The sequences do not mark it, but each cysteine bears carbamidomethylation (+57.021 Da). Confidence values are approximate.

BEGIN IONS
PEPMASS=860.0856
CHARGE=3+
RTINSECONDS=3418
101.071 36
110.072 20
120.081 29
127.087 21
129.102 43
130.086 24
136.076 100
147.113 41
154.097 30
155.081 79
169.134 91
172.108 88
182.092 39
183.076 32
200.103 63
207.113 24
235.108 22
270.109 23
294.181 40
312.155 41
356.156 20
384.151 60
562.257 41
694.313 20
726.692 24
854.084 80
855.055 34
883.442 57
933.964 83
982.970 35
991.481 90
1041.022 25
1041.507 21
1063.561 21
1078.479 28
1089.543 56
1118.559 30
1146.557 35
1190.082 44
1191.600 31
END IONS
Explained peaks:
101.07 → a1
120.08 → imm. F
127.09 → internal GP-CO
129.10 → y1-H2O
130.09 → y1-NH3
136.08 → imm. Y
147.11 → y1
155.08 → internal GP
172.11 → a2
182.09 → b2-H2O
183.08 → b2-NH3
200.10 → b2
270.11 → b3-NH3
294.18 → y2
312.16 → internal PVD
384.15 → b5-NH3
694.31 → b8-H2O
854.08 → p-H2O^3
883.44 → y14^2
933.96 → y15^2
982.97 → y16-NH3^2
991.48 → y16^2
1041.02 → y17^2
1078.48 → b12-H2O
1089.54 → y18^2
1146.56 → y20^2
1190.08 → y21^2
Proposed peptide: QASGGPVDTGPEYQQELERELFK
Est. probability: 0.90
Modified residues: none | Monoisotopic mass: 2577.2347 Da | Error: +0.1 ppm | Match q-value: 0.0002 | From protein: ATP synthase peripheral stalk subunit F6, mitochondrial (ATP5PF, A0ABI7YEX0) | Organism: Felis catus

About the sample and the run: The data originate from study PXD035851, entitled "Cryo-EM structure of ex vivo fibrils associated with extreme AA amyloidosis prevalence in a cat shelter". Material from Felis catus was analysed. AA amyloid fibrils were extracted post-mortem from the kidney of a domestic short hair cat that died of renal failure in a shelter with high AA amyloidosis prevalence. The fibril extract was analysed by cryo-EM for structure and by LC-MS/MS to identify the fibril protein (serum amyloid A). There is a single proteomics run and no comparison groups. Digestion: trypsin. Spectra were acquired by HCD fragmentation; the instrument was Q Exactive.